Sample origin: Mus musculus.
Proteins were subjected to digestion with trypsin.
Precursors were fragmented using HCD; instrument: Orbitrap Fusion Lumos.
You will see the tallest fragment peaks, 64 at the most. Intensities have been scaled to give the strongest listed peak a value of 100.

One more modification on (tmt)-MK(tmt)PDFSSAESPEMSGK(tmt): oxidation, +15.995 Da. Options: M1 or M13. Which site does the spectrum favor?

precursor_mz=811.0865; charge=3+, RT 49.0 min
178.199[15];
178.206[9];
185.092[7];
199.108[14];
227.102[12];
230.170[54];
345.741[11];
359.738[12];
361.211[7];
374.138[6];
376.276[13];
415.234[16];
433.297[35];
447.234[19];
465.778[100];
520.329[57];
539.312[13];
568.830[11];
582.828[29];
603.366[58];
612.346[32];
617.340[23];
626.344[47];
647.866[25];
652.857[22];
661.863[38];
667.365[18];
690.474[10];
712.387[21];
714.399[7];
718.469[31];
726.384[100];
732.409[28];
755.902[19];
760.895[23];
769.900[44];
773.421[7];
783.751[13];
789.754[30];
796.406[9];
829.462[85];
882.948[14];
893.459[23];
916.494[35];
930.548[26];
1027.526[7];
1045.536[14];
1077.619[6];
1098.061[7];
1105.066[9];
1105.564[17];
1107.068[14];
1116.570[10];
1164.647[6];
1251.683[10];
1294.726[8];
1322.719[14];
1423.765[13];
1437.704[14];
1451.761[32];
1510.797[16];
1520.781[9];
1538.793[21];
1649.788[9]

The observation of b4++ at 465.778, b7++ at 626.344 and b9++ at 726.384 is consistent with M13 and inconsistent with M1. The location is M13: (tmt)-MK(tmt)PDFSSAESPEM(ox)SGK(tmt).

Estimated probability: 99%
Fragment assignments: 376.276 is y1, 433.297 is y2, 520.329 is y3, 667.365 is y4, 796.406 is y5, 893.459 is y6, 447.234 is y6++, 361.211 is b1, 718.469 is b2, 359.738 is b2++, 930.548 is b4, 465.778 is b4++, 1077.619 is b5, 539.312 is b5++, 1164.647 is b6, 582.828 is b6++, 1251.683 is b7, 626.344 is b7++, 1322.719 is b8, 661.863 is b8++, 1451.761 is b9, 726.384 is b9++, 1538.793 is b10, 769.900 is b10++, 882.948 is b12++, 603.366 is y4-CH4SO, 732.409 is y5-CH4SO, 829.462 is y6-CH4SO, 415.234 is y6-CH4SO++, 916.494 is y7-CH4SO, 1045.536 is y8-CH4SO, 1116.570 is y9-CH4SO, 1437.704 is y12-CH4SO, 1649.788 is y14-CH4SO, 617.340 is b7-H2O++, 652.857 is b8-H2O++, 1520.781 is b10-H2O, 760.895 is b10-H2O++, 690.474 is a2, 1294.726 is a8, 1423.765 is a9, 1510.797 is a10, 789.754 is prec-CH4SO+++, 185.092 is int(SP), 199.108 is int(PE-CO), 227.102 is int(PE), 374.138 is int(PEM(ox)), 230.170 is tag ion